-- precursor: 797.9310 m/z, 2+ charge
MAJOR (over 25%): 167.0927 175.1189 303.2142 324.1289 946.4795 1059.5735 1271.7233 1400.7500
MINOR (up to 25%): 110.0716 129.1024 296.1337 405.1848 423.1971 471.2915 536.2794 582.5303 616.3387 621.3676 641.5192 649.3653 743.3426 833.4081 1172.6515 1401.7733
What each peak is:
167.0927: a1
324.1289: b2
303.2142: y2
1271.7233: y11
1400.7500: y12
175.1189: y1
946.4795: y8
1059.5735: y9
649.3653: b5
423.1971: b3
1172.6515: y10
536.2794: b4
296.1337: a2
833.4081: y7
405.1848: b3-H2O
621.3676: a5
110.0716: immonium H
Likeliest peptide: H[+57.0215]EVLLISAEQDKR
Chance of being right: 70%
Competing matches: [+57.0215]-HEVLLISAEQDKR - 15%
The doubt is over which residue is modified.
From protein: Vigilin (Hdlbp, Q8VDJ3)

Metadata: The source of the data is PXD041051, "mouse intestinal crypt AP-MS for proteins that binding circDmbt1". Organism of origin: Mus musculus. Experimental condition: material: intestinal crypt protein extract; treatment: circDmbt1 RNA probe pull-down; extract: biotin RNA probe pull-down eluate. Digestion protease: trypsin. Acquisition details: instrument Q Exactive, fragmentation HCD.